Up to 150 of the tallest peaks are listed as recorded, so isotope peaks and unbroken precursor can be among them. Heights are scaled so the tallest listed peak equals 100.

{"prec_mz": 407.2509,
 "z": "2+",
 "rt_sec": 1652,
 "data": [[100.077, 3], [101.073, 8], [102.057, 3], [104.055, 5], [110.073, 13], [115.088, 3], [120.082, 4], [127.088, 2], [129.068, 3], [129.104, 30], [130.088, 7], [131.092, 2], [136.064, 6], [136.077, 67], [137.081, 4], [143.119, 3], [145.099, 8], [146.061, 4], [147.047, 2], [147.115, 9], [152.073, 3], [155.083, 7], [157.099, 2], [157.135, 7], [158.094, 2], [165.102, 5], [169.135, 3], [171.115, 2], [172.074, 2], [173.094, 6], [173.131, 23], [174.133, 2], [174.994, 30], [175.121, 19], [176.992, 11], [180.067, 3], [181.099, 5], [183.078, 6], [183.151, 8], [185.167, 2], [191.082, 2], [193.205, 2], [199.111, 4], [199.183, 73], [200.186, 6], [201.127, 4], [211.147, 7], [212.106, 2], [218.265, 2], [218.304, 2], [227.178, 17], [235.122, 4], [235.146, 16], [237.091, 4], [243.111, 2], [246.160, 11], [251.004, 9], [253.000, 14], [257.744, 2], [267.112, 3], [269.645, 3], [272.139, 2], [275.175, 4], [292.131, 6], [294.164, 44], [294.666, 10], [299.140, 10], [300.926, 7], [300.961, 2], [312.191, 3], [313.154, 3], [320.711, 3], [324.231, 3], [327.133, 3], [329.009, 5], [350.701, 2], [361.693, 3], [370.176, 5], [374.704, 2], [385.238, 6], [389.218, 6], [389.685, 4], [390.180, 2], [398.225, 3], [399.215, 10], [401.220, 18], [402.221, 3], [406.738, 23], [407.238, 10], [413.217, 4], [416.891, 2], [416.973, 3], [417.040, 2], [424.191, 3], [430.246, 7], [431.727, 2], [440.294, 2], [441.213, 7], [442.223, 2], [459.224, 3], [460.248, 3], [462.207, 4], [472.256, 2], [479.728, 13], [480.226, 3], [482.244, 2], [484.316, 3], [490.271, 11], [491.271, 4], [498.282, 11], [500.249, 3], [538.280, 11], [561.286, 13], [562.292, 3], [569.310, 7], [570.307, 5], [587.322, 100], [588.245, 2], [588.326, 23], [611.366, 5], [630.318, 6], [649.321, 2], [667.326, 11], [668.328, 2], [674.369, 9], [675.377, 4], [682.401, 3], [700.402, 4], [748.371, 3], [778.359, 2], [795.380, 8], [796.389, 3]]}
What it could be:
- ILPTNGAK (confident, 99%)
Modified residues: none | Formula: C36H64N10O11 | Theoretical neutral mass: 812.4756 Da | Error: +14.3 ppm | Intensity explained: 37% | Cleavages seen: 6 of 7 | Measured neutral mass: 812.487 Da | Residues whose order the peaks leave open: G6-A7
Peak assignments:
y1 +K 147.115
y3 +GA 275.175
y4 +N 389.218
y5 +T 490.271
y6 +P 587.322
y6^2+ 294.164
y7 +L 700.402
b2 +IL 227.178
b3 +P 324.231
y1-H2O 129.104
y1-NH3 130.088
y2-NH3 201.127
y5-H2O 472.256
y6-H2O 569.310
y7-H2O 682.401
a2 199.183
int NGA 243.111
int PTN 313.154
int PTNG 370.176
int PTNGA 441.213
y1-NH3 iso1 131.092
a2 iso1 200.186
y6^2+ iso1 294.666
y5 iso1 491.271
y6 iso1 588.326

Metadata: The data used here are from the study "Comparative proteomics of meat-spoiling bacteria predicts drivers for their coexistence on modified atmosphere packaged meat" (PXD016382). Conditions of this sample: material: bacterial cells; medium: meat simulation medium; time: exponential growth phase. The digest was prepared with trypsin. Which instrument and fragmentation? Q Exactive HF-X and HCD.